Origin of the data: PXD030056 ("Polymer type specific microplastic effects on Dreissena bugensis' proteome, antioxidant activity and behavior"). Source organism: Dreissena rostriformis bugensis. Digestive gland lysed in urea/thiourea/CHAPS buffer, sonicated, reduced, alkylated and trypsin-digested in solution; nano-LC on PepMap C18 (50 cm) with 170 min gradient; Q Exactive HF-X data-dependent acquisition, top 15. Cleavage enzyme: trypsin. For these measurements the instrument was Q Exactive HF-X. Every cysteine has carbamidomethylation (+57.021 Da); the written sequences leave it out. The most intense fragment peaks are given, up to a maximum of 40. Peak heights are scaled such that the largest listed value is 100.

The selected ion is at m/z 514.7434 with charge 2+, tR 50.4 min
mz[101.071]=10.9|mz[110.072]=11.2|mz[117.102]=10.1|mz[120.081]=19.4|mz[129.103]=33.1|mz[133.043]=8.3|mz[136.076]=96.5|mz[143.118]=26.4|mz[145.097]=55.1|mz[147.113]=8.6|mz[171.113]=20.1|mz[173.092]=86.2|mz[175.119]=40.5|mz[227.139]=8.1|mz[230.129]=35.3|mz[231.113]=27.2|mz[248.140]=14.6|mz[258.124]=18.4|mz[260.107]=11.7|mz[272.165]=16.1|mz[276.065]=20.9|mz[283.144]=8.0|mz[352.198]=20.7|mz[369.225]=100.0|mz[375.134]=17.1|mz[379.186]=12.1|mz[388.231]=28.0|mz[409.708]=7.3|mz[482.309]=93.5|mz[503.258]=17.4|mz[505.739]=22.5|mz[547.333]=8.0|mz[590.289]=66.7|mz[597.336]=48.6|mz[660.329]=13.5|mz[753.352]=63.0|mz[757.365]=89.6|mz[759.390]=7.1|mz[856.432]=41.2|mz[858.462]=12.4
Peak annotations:
m/z 175.119: y1
m/z 388.231: y3
m/z 503.258: y4
m/z 590.289: y5
m/z 753.352: y6
m/z 258.124: b2-H2O
m/z 101.071: a1
m/z 248.140: a2
m/z 505.739: precursor-H2O++
m/z 120.081: immonium F
m/z 136.076: immonium Y
Rank 1: QFYSDNVR
Assignment confidence: 0.99
Calculated monoisotopic mass: 1027.4723 Da | Precursor mass error: -0.1 ppm | Share of listed intensity explained: 32% | Bonds covered: 5 of 7 | Source protein: UspA domain-containing protein (DPMN_016795, A0A9D4S5V4) | Measured neutral mass: 1027.472 Da | Residues whose order the peaks leave open: Q1-F2, N6-V7